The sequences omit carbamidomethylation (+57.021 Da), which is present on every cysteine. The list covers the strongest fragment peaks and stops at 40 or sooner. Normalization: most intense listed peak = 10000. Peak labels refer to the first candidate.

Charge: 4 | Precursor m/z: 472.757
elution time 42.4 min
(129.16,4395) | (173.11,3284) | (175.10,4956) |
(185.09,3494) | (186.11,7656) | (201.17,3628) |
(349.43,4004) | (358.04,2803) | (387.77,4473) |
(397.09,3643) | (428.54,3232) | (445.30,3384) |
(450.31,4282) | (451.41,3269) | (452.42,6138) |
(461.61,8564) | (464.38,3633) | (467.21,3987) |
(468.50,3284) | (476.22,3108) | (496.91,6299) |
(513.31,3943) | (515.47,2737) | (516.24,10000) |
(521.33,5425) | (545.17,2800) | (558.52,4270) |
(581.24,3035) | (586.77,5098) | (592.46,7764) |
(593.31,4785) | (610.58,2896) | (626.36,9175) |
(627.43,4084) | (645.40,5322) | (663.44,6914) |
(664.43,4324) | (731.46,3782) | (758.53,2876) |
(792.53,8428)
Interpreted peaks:
175.10 → y1 +R
450.31 → y3 +FK
521.33 → y4 +A
592.46 → y5 +A
663.44 → y6 +A
792.53 → y7 +E
461.61 → y8++ +E
496.91 → y9++ +A
626.36 → b5
645.40 → y6-H2O
545.17 → y10-H2O++ or y10-NH3++
468.50 → precursor-H2O++++
627.43 → b5 iso1
Top hit: IQRLDVGNAEEAAAFKR
Match probability: 99%
Chemical formula: C81H134N26O26; Monoisotopic mass: 1886.9963 Da; Share of listed intensity explained: 41%; Cleavages seen: 9 of 16; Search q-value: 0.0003; From protein: DNA topoisomerase 1 (TopA, A0A2N9ANU1); Taxon: Methylorubrum extorquens; Observed mass: 1886.999 Da; Residues whose order the peaks leave open: I1-D5, V6-N8, F15-K16

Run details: Origin (species): Methylorubrum extorquens PA1. The sample: strain: PA1; material: bacterial cells. Proteins were digested with trypsin. Instrument: Orbitrap Fusion, HCD. The fragment scans are low resolution (about ±0.5 m/z).